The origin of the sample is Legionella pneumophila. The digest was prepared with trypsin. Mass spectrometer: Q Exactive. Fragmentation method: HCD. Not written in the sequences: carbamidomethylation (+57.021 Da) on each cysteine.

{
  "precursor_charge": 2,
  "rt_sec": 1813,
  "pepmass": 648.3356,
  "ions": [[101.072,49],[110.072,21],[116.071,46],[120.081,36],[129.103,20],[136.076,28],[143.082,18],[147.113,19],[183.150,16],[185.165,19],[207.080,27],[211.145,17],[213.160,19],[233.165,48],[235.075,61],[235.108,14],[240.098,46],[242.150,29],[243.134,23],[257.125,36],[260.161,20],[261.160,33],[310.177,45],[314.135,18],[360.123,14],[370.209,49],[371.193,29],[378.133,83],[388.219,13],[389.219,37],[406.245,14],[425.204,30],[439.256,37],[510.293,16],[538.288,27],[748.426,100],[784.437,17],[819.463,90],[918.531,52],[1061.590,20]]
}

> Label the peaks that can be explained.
{"y_1+": 147.113, "y_2+": 310.177, "y_3+": 425.204, "y_4+": 538.288, "y_6+": 748.426, "y_7+": 819.463, "y_8+": 918.531, "y_9+": 1061.590, "b_2+": 235.075, "b_3+": 378.133, "y_1-H2O+": 129.103, "b_3-CH4SO+": 314.135, "b_3-H2O+": 360.123, "a_2+": 207.080, "PI-CO internal": 183.150, "PI internal": 211.145, "E(me)V internal": 243.134, "PIID internal": 439.256, "immonium Y": 136.076}

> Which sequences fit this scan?
M(ox)SE(me)VAPIIDYK, 0.90

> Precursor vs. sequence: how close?
Calculated m/z 648.3312 implies an error of +6.8 ppm.